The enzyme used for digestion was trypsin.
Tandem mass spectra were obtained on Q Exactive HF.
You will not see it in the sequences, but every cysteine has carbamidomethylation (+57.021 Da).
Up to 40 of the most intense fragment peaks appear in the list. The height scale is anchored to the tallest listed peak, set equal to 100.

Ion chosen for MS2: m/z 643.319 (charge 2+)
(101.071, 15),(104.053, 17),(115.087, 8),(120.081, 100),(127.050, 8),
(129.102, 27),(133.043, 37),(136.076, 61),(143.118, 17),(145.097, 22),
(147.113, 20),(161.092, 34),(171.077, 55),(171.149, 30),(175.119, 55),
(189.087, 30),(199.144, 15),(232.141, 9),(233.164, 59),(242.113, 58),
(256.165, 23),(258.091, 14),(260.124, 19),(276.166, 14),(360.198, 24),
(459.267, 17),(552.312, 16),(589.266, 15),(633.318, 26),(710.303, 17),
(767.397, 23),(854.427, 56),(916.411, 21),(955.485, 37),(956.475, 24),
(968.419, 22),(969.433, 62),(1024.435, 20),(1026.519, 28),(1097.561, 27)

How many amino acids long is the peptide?
The peptide is 12 residues long.

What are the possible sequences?
TSAATSSQYLTR - 0.90

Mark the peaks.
[(136.076, "imm(Y)"), (242.113, "b3-H2O"), (854.427, "y7"), (175.119, "y1"), (171.077, "b2-H2O"), (955.485, "y8"), (161.092, "a2"), (189.087, "b2"), (1026.519, "y9"), (1097.561, "y10"), (767.397, "y6"), (260.124, "b3"), (552.312, "y4"), (101.071, "imm(Q)"), (276.166, "y2")]

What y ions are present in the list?
y1, y2, y4, y6, y7, y8, y9 and y10.

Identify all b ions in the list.
b2 and b3.

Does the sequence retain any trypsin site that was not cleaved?
Zero.

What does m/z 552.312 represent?
m/z: 552.312 | Ion: y4 | Description: the last 4 residues (YLTR), charge 1+